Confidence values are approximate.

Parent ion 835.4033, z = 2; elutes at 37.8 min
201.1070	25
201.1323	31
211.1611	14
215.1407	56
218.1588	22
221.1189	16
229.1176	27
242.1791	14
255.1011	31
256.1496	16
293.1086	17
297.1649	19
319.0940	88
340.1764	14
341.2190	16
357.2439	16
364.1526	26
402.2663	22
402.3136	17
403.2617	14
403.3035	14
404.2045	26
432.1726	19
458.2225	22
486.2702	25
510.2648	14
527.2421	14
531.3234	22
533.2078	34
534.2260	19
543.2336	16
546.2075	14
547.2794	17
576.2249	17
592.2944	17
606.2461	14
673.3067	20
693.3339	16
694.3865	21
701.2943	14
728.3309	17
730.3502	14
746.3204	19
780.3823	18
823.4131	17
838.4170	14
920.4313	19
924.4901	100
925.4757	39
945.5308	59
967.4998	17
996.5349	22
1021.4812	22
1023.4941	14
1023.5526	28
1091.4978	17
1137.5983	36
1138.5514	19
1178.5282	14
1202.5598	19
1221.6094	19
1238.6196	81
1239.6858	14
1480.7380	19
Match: (+42.01)-M(+15.99)EITNVTEYEAIAK
Certainty: 0.99
Chemical formula: C72H116N16O27S
Theoretical neutral mass: 1668.7917 Da
Error: +0.2 ppm
Matched intensity: 41%
Backbone bonds with an ion: 10 of 13
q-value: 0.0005
From protein: (S)-2-hydroxy-acid oxidase (COLO4_17406, A0A1R3JCX1)
Residues: 1-14
Protein's organism: Corchorus olitorius
Peak identities: y8 (924.4901) | b2 (319.0940) | y11 (1238.6196) | y10 (1137.5983) | b4 (533.2078) | b2-CH4SO (255.1011) | y9 (1023.5526) | int(YEA) (364.1526) | y5 (531.3234) | y4 (402.2663) | int(EITN) (458.2225) | y6 (694.3865) | b3 (432.1726) | b6 (746.3204) | y13 (1480.7380) | y11-NH3 (1221.6094) | y7 (823.4131) | b6-H2O (728.3309)

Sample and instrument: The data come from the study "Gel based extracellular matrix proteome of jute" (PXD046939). The analysed material came from Corchorus olitorius. Experimental condition: strain: O-4; material: seedling. The peptides result from digestion with trypsin. Data acquired on TripleTOF 6600.